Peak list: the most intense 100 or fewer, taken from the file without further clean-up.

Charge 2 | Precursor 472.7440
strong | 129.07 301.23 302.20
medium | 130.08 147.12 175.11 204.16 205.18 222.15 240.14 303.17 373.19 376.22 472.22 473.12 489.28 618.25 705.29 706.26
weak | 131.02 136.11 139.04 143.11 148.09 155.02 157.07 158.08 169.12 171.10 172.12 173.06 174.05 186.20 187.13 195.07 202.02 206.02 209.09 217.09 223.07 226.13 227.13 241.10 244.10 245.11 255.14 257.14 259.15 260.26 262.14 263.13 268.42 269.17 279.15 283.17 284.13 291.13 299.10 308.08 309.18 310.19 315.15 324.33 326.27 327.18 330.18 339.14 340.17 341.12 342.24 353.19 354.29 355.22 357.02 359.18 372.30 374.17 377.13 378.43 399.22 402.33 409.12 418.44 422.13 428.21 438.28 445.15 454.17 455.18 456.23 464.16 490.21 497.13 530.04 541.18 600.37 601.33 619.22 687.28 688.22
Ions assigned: y1 at 175.11; y2 at 262.14; y3 at 376.22; y4 at 489.28; y5 at 618.25; y6 at 705.29; b2 at 240.14; b3 at 327.18; b4 at 456.23; y1-H2O at 157.07; y1-NH3 at 158.08; y2-H2O at 244.10; y3-NH3 at 359.18; y5-H2O at 600.37; b2-H2O at 222.15; b3-H2O at 309.18; a4 at 428.21; y3 isotope at 377.13; y4 isotope at 490.21; y5 isotope at 619.22; y6 isotope at 706.26
Call: [-17.0265]-QKSELNSR
Probability: 0.99
PTMs: ammonia loss on the N-terminus
Molecular formula: C38H65N13O15
Precursor mass error: +1.2 ppm
Cleavages seen: 6 of 7
Precursor neutral mass: 943.473 Da
Order taken from the database: Q1-K2

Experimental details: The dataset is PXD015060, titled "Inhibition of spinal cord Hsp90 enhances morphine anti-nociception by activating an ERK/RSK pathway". Derived from Mus musculus. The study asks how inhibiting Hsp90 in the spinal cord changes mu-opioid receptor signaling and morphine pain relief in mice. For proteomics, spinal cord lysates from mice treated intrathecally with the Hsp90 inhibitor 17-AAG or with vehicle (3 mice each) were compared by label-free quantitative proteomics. Spectra were acquired on Orbitrap Fusion Lumos. Low-resolution MS/MS; allow 0.5 m/z on fragment masses.